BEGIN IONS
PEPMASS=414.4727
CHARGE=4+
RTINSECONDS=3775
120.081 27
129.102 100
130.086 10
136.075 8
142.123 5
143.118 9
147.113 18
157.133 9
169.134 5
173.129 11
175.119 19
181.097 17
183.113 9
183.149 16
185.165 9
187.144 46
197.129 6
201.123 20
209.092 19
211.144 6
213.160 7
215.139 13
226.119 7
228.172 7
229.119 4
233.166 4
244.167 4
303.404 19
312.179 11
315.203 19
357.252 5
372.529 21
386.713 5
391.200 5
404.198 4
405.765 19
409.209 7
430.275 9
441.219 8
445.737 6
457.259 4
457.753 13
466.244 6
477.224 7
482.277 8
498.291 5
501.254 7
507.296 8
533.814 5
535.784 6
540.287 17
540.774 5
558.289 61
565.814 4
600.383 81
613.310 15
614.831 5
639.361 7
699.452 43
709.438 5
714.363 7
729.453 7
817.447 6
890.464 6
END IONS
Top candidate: EPVTLPQNHVVEHR
Confidence: almost certain
Molecular formula: C72H115N23O22; Precursor error: +1.8 ppm; Cleavages seen: 8 of 13; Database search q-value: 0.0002; Precursor neutral mass: 1653.862 Da; Order not shown by the fragments: E1-T4, P6-Q7, N8-H9
Assignments: 175.119 (y1), 312.179 (y2), 441.219 (y3), 540.287 (y4), 639.361 (y5), 890.464 (y7), 445.737 (y7++), 372.529 (y9+++), 614.831 (y10++), 558.289 (b10++), 501.254 (y8-NH3++), 209.092 (b2-H2O), 409.209 (b4-H2O), 477.224 (internal PQNH)

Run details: The digest was prepared with trypsin. Fragmented by HCD.